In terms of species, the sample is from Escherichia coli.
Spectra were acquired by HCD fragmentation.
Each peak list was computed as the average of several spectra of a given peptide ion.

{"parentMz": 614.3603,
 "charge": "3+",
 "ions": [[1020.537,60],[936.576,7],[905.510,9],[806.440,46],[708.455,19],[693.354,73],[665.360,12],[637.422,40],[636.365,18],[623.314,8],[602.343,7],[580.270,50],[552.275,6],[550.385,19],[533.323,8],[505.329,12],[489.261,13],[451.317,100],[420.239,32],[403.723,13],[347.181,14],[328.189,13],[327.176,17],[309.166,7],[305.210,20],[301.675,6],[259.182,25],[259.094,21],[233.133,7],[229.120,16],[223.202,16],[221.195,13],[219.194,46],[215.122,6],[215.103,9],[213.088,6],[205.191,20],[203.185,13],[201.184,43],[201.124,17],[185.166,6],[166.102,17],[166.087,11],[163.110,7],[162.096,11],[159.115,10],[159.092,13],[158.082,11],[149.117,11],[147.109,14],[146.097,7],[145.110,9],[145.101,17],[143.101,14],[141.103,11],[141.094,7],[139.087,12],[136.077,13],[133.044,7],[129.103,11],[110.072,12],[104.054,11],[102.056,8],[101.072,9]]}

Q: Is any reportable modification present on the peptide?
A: Yep: an iTRAQ 8-plex tag on the N-terminus, carbamidomethylation on C2 and an iTRAQ 8-plex tag on K11.

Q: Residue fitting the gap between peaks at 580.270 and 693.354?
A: Delta = 113.084; match: leucine or isoleucine (L/I) (residue mass 113.084).

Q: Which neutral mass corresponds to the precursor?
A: The value is 1840.059 Da, the product of (m/z − 1.00728) and 3.

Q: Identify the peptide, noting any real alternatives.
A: {"[iTRAQ8plex]-DC[Carbamidomethyl]ILVDLASVK[iTRAQ8plex]": 0.99}

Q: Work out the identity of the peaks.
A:
| m/z | ion |
|---|---|
| 133.044 | imm. C(cam) |
| 201.124 | internal DL-CO |
| 215.103 | internal VD |
| 229.120 | internal DL |
| 305.210 | cleaved tag |
| 328.189 | internal LVD |
| 420.239 | b(1) |
| 451.317 | y(1) |
| 550.385 | y(2) |
| 552.275 | a(2) |
| 580.270 | b(2) |
| 637.422 | y(3) |
| 665.360 | a(3) |
| 693.354 | b(3) |
| 708.455 | y(4) |
| 806.440 | b(4) |
| 905.510 | b(5) |
| 936.576 | y(6) |
| 1020.537 | b(6) |